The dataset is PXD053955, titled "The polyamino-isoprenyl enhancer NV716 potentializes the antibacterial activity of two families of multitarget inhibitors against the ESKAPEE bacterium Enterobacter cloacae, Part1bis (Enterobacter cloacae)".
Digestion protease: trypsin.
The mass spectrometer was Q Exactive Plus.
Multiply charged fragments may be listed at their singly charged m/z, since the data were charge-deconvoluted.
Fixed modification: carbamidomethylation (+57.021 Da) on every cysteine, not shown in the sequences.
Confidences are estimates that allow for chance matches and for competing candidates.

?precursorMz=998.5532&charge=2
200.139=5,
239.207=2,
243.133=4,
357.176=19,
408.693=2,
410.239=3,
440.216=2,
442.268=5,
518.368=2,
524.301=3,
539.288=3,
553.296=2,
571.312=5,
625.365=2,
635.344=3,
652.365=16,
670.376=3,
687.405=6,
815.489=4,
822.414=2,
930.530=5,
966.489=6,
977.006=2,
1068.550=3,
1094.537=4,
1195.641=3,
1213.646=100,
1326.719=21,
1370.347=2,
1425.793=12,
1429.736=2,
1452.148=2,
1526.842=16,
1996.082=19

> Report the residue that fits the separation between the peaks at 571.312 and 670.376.
That is a gap of 99.064, so it matches valine (V) (residue mass 99.068).

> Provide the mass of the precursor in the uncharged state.
With 1.00728 as the proton mass, (m/z − 1.00728) × 2 = 1995.092 Da.

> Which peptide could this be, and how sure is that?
{"LENITVLPADDKGPVSVTK": "99%"}

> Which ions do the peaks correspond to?
687.405 = y7 | 815.489 = y8 | 930.530 = y9 | 1213.646 = y12 | 1326.719 = y13 | 1425.793 = y14 | 1526.842 = y15 | 243.133 = b2 | 357.176 = b3 | 571.312 = b5 | 670.376 = b6 | 1195.641 = y12-H2O | 553.296 = b5-H2O | 652.365 = b6-H2O | 1996.082 = precursor

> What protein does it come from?
Valine--tRNA ligase (valS, A0A7H8UDD4), residues 850 to 868.